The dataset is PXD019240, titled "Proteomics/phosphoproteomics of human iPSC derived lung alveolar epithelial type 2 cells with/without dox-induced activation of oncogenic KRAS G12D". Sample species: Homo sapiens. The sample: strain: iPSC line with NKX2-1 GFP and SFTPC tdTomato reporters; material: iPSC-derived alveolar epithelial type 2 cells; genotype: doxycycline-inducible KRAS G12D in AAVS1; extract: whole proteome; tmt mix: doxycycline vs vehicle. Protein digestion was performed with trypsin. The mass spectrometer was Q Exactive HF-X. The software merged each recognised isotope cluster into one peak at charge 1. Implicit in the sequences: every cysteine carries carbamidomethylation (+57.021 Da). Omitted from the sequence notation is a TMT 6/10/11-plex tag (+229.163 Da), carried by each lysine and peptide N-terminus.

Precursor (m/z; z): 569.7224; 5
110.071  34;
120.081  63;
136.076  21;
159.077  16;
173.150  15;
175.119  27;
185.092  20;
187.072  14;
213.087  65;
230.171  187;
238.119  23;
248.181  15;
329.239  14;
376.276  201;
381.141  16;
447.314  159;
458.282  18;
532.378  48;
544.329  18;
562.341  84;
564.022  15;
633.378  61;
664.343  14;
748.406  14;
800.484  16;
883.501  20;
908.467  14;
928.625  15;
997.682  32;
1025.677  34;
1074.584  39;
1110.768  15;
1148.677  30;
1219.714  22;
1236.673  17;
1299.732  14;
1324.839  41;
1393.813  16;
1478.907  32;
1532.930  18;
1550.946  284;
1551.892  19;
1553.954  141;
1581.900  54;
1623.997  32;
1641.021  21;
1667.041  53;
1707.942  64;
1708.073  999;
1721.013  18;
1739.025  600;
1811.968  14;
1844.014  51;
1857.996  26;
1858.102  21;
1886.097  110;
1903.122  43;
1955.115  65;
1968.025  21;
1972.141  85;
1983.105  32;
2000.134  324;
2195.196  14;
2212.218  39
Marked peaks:
ion	m/z
b12	1739.025
b14	2000.134
y1	376.276
intact tag	230.171
y2	447.314
b13	1886.097
a14	1972.141
y3	562.341
imm F	120.081
y4	633.378
b8-NH3	1324.839
b16	2212.218
b11	1623.997
b14-NH3	1983.105
a13	1858.102
y3-H2O	544.329
b2	458.282
b12-H2O	1721.013
b4	928.625
b1	329.239
b16-NH3	2195.196
y5	748.406
What it could be:
1) VELKGTVRPANDFNPDADAK	99%
Monoisotopic mass: 2843.5750 Da; Matched intensity: 46%; Bond coverage: 12 of 19; Protein: Annexin A6 (ANXA6, P08133)